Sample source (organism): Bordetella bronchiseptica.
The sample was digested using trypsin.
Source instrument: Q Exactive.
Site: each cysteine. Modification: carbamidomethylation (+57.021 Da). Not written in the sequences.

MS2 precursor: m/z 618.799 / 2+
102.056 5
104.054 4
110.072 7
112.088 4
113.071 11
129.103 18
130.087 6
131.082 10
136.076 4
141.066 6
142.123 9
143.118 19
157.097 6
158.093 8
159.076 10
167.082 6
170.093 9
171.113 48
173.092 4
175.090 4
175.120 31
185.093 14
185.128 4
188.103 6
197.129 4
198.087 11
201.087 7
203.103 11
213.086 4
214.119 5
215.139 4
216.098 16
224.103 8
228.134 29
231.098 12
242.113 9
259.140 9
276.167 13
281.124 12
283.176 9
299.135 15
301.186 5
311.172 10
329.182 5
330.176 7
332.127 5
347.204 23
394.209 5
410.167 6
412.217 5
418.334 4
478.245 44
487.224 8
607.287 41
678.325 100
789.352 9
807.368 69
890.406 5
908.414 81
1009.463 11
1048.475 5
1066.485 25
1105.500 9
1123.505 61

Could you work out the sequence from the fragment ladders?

Given a precursor m/z of 618.799 and a charge of 2+, the neutral mass equals 1235.583 Da.

Start at 19.018 (water plus a proton) and follow the y series from the C-terminus:
y1 175.120: +156.102 = R
y2 276.167: +101.047 = T
y3 347.204: +71.037 = A
y4 478.245: +131.041 = M
y5 607.287: +129.042 = E
y6 678.325: +71.038 = A
y7 807.368: +129.043 = E
y8 908.414: +101.046 = T
y9 1009.463: +101.049 = T
y10 1066.485: +57.022 = G
y11 1123.505: +57.020 = G
Delta (MH+ - last y): 113.09 = L/I

b ladder as read from the N-terminus, with a proton (1.007) as the base:
b2 171.113: +170.106 = tentatively A + V, or G + L/I, order unknown
b3 228.134: +57.021 = G
b4 329.182: +101.048 = T

The peptide that matches is LGGTTEAEMATR, with a calculated mass of 1235.582 Da. These steps cannot tell L from I.

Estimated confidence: confident
Interpreted peaks:
* 102.056 = immonium E
* 104.054 = immonium M
* 112.088 = immonium R-NH3
* 131.082 = GT-CO internal
* 141.066 = GT-H2O internal
* 143.118 = a2
* 158.093 = y1-NH3
* 159.076 = GT internal
* 171.113 = b2
* 173.092 = AT internal
* 175.120 = y1
* 185.093 = TT-H2O internal
* 198.087 = GGT-H2O internal
* 201.087 = EA internal
* 203.103 = TT internal
* 213.086 = TE-H2O internal
* 216.098 = GGT internal
* 228.134 = b3
* 231.098 = TE internal
* 259.140 = y2-NH3
* 276.167 = y2
* 301.186 = a4
* 311.172 = b4-H2O
* 329.182 = b4
* 330.176 = y3-NH3
* 332.127 = AEM internal
* 347.204 = y3
* 412.217 = b5-H2O
* 478.245 = y4
* 607.287 = y5
* 678.325 = y6
* 789.352 = y7-H2O
* 807.368 = y7
* 908.414 = y8
* 1009.463 = y9
* 1048.475 = y10-H2O
* 1066.485 = y10
* 1105.500 = y11-H2O
* 1123.505 = y11